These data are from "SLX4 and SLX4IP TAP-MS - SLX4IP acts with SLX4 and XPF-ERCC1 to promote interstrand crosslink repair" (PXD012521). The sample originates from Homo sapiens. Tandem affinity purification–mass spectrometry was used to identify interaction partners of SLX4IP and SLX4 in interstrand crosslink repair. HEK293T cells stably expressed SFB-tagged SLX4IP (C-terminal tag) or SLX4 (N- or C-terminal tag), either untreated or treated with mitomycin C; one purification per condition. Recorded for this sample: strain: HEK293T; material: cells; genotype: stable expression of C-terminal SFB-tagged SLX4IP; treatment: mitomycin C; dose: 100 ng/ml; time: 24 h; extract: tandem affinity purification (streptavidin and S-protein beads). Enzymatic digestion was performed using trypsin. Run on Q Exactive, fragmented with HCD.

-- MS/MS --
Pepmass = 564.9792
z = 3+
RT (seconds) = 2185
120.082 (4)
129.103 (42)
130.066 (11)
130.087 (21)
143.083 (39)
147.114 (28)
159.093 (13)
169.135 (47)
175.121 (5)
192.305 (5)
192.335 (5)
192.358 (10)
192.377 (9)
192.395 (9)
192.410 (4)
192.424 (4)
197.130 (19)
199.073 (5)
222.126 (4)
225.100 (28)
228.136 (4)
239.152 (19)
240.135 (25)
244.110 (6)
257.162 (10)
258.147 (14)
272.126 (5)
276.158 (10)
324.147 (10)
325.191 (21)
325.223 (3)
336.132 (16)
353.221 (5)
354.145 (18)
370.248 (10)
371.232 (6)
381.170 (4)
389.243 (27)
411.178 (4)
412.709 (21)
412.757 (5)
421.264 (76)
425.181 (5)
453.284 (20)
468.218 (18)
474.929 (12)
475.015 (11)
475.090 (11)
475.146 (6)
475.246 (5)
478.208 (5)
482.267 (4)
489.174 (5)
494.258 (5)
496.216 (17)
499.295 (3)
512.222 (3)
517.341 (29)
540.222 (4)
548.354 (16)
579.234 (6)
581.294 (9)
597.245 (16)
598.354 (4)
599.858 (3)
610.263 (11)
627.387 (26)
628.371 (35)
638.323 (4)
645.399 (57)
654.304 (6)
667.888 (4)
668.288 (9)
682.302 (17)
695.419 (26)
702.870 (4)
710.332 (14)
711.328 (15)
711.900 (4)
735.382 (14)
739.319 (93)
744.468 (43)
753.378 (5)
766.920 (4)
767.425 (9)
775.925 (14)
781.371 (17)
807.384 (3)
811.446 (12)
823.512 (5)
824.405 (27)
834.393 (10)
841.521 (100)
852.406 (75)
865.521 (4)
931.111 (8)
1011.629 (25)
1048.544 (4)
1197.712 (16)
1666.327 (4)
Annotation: [(129.103, "y(1)-H2O"), (130.087, "y(1)-NH3"), (143.083, "b(2)"), (147.114, "y(1)"), (159.093, "imm W"), (169.135, "int. PV-CO"), (197.130, "int. PV"), (225.100, "int. SH"), (228.136, "int. VQ"), (244.110, "int. WG"), (257.162, "int. QK"), (258.147, "y(2)-H2O"), (272.126, "b(3)"), (276.158, "y(2)"), (324.147, "int. HW"), (325.191, "int. PVQ"), (336.132, "int. ESH-H2O"), (354.145, "int. ESH"), (370.248, "int. QKL"), (371.232, "y(3)-H2O"), (381.170, "int. HWG"), (389.243, "y(3)"), (411.178, "int. SHW"), (421.264, "y(7)(2+)"), (425.181, "int. AESH"), (453.284, "int. PVQK"), (478.208, "b(5)-H2O"), (494.258, "int. HWGL"), (496.216, "b(5)"), (499.295, "int. QKLE"), (517.341, "y(4)"), (540.222, "int. ESHW"), (627.387, "y(5)-H2O"), (628.371, "y(5)-NH3"), (645.399, "y(5)"), (654.304, "a(6)"), (667.888, "y(11)(2+)"), (682.302, "b(6)"), (711.328, "a(7)"), (739.319, "b(7)"), (744.468, "y(6)"), (766.920, "y(13)-H2O(2+)"), (775.925, "y(13)(2+)"), (811.446, "y(14)(2+)"), (823.512, "y(7)-H2O"), (834.393, "b(8)-H2O"), (841.521, "y(7)"), (852.406, "b(8)"), (1011.629, "y(9)"), (1197.712, "y(10)")]
ID: AAESHWGLPVQKLEK, high
PTMs: none
Chemical formula: C77H121N21O22
Intensity explained: 71%
Bonds covered: 14 of 14
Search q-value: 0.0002
Source protein: Protein SLX4IP (SLX4IP, Q5VYV7)
Position in protein: 228-242
Organism: Homo sapiens
Observed mass: 1691.916 Da
Residues the ladder does not order: none